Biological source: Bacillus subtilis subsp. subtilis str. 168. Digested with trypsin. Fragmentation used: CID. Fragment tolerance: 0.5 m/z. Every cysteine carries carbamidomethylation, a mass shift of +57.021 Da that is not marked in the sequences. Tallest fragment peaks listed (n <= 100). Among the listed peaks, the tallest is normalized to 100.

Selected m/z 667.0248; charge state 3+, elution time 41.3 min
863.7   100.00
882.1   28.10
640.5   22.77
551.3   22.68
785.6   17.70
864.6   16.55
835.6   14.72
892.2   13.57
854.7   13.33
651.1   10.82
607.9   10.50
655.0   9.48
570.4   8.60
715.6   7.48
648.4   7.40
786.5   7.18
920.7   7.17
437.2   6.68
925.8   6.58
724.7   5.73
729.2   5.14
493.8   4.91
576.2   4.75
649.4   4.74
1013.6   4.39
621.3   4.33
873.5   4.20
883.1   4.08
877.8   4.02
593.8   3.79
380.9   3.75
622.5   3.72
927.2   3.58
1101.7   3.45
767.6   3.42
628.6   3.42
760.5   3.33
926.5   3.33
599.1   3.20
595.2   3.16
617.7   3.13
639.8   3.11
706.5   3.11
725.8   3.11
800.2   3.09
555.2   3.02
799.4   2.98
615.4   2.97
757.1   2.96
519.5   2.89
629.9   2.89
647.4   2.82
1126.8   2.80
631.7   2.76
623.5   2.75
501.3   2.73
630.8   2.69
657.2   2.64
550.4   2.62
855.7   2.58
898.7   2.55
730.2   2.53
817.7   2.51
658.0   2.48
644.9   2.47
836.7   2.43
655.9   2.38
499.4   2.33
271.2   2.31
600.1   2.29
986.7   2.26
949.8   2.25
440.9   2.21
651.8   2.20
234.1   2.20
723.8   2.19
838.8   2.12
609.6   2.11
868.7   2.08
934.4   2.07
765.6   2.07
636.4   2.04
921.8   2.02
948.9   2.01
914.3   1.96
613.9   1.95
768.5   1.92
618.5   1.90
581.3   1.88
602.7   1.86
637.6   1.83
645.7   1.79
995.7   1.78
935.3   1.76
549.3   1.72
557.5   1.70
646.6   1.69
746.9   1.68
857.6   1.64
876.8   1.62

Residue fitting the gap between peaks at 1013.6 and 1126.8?
Taking the difference yields 113.2, in agreement with leucine or isoleucine (L/I), residue mass 113.1.

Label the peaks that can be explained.
551.3 is b10 2+; 570.4 is y6; 607.9 is b11 2+; 647.4 is b6; 760.5 is b7; 785.6 is y8; 786.5 is y8 isotope; 873.5 is b8; 986.7 is b9; 1013.6 is y10; 1101.7 is b10; 1126.8 is y11

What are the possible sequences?
DAHADHIILDINTPGGLVK 0.99